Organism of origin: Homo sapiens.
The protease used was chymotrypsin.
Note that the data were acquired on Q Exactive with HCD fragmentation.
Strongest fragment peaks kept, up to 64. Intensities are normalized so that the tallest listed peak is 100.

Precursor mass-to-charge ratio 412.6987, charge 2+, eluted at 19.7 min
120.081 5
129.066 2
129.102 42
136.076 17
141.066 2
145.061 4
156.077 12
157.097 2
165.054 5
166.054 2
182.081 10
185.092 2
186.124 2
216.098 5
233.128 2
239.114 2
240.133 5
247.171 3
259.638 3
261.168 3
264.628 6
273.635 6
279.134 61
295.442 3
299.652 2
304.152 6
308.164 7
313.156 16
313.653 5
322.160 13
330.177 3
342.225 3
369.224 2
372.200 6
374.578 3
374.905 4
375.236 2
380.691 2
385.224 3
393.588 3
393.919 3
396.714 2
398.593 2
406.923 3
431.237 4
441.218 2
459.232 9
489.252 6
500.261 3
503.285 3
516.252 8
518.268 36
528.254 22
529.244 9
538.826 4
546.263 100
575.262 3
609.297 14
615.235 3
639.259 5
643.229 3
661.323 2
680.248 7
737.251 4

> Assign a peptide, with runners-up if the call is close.
SQRSSPY
Estimated probability: 98%

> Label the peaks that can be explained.
136.08: imm Y | 157.10: int(SP-CO) | 182.08: y1+ | 185.09: int(SP) | 216.10: b2+ | 264.63: b5-H2O++ | 273.64: b5++ | 279.13: y2+ | 313.16: b6-H2O++ | 322.16: b6++ | 372.20: b3+ | 431.24: a4+ | 441.22: b4-H2O+ | 459.23: b4+ | 518.27: a5+ | 528.25: b5-H2O+ | 546.26: b5+ | 609.30: y5+